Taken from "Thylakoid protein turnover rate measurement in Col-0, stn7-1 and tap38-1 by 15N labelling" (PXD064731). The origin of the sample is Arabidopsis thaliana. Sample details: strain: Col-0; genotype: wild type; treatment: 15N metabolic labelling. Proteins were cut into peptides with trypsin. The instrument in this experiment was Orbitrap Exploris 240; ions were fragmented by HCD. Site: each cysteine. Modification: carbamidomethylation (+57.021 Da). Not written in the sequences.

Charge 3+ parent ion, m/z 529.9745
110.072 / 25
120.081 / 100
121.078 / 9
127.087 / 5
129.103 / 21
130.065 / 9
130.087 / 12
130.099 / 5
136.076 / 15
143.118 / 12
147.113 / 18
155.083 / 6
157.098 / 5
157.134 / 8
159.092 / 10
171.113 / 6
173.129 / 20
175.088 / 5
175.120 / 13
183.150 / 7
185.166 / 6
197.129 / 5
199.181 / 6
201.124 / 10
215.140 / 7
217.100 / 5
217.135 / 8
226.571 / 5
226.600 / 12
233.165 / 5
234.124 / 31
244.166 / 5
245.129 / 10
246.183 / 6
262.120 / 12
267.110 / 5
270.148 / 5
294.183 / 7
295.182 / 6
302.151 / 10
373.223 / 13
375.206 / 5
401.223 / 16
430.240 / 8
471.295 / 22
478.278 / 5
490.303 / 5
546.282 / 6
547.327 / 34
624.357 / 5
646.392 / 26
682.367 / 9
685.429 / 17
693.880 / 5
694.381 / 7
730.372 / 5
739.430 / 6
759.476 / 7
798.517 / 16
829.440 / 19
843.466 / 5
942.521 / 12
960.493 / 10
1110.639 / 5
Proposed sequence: VGLAHGFFLVGPFVK
Reliability: 99%
Modified residues: none
Formula: C80H118N18O16
Monoisotopic mass: 1586.8973 Da
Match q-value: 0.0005
Species: Arabidopsis thaliana
Measured neutral mass: 1586.902 Da
Specificity: one end was not made by the enzyme
Order taken from the database: V1-G2, L3-A4, G6-F7
Matched peaks:
147.113  y1 +K
246.183  y2 +V
197.129  y3 2+ +F
490.303  y4 +P
547.327  y5 +G
646.392  y6 +V
759.476  y7 +L
1110.639  y10 +GFF
624.357  y11 2+ +H
157.098  b2 +VG
478.278  b5 +LAH
682.367  b7 +GF
829.440  b8 +F
942.521  b9 +L
130.087  y1-NH3
129.103  a2
127.087  GP-CO internal
143.118  GL-CO internal
155.083  GP internal
171.113  GL internal
217.135  PF-CO internal
245.129  PF internal
302.151  GPF internal
110.072  immonium H
120.081  immonium F